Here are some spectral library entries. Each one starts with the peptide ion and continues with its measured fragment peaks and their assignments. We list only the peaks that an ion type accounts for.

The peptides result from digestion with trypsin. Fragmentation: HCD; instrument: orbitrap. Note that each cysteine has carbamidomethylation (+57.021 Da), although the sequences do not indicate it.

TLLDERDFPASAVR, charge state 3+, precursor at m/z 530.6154
- [112.087]=17 = R-NH3 immonium
- [120.081]=101 = F immonium
- [143.118]=96 = int(AV-CO)
- [158.092]=36 = y1-NH3+
- [171.113]=18 = int(AV)
- [175.119]=223 = y1+
- [187.144]=1000 = a2+
- [197.128]=137 = b2-H2O+
- [199.181]=59 = int(LL-CO)
- [215.138]=219 = b2+
- [227.175]=16 = int(LL)
- [257.160]=29 = y2-NH3+
- [300.676]=40 = y6++
- [432.255]=66 = y4+
- [503.292]=59 = y5+
- [509.771]=60 = y9++
- [535.264]=164 = b9-H2O++
- [565.287]=36 = y10-H2O++
- [574.296]=544 = y10++
- [600.345]=129 = y6+
- [631.809]=191 = y11++
- [679.344]=40 = y12-H2O++
- [679.835]=29 = y12-NH3++
- [688.351]=590 = y12++
- [744.890]=74 = y13++
- [747.409]=46 = y7+
Match confidence: firm